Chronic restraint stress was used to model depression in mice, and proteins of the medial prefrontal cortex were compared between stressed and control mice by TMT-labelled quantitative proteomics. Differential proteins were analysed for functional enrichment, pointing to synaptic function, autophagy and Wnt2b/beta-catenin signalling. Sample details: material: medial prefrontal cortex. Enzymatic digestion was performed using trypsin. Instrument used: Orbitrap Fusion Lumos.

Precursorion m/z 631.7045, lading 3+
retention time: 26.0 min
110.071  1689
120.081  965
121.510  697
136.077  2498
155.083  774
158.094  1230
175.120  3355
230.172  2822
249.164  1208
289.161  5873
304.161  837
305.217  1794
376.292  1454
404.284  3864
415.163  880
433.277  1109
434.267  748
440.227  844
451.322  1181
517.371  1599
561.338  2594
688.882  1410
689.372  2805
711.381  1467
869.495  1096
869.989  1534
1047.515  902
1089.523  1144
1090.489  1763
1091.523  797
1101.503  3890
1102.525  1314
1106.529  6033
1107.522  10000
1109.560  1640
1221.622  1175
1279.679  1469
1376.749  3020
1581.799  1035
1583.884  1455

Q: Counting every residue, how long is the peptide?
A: 11 residues in total.

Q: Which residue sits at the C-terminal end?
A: Arginine, R.

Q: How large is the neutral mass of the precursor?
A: In daltons, 1892.092, from (m/z − 1.00728) × 3.

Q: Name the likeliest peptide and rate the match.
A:
* [TMTpro]-VLPPSTEK[TMTpro]EER (confident)

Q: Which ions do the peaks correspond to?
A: 158.094 y1-NH3 | 175.120 y1 | 304.161 y2 | 305.217 tag ion | 376.292 a1 | 404.284 b1 | 517.371 b2 | 688.882 y9(2+) | 1279.679 y8 | 1376.749 y9

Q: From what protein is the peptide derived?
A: Uncharacterized protein KIAA1671 (Kiaa1671, Q8BRV5), residues 273 to 283; number of other genes with the same peptide: 1.

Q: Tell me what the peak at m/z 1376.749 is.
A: The signal at m/z 1376.749 is annotated y9: the last 9 residues (PPSTEKEER), charge 1+.